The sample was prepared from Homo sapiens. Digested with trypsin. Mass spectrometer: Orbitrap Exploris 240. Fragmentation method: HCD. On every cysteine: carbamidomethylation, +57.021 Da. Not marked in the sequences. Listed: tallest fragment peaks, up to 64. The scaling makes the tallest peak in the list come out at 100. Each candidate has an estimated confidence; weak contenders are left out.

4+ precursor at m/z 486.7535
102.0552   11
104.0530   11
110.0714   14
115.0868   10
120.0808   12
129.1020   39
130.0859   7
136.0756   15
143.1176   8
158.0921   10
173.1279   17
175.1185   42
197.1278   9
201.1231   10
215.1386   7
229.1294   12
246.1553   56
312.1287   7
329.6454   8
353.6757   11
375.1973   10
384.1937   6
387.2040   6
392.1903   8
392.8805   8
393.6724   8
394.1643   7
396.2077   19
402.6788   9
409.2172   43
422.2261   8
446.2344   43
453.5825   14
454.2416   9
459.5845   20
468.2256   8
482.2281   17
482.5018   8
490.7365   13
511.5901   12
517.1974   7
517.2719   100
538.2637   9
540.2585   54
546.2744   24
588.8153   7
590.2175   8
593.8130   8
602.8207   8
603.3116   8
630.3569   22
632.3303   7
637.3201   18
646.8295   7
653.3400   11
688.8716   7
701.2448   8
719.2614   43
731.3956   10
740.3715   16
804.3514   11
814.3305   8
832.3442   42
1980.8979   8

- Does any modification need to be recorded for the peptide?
  No, none to report.

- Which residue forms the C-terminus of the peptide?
  Residue: arginine (R).

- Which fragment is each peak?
  246.16,y2
540.26,y4
409.22,y3
175.12,y1
546.27,b8++
637.32,b10-H2O++
482.23,b7++
740.37,y6
136.08,imm Y
229.13,y2-NH3
120.08,imm F
653.34,y5
102.06,imm E
353.68,b5++
104.05,imm M
158.09,y1-NH3
593.81,b9-H2O++
482.50,p-NH3++++
602.82,b9++
392.19,y3-NH3

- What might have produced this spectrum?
  RFMRDQEKLSLMYAR - confident

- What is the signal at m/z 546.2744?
  Ion b8++ is the peak at m/z 546.2744: the first 8 residues (RFMRDQEK), charge 2+.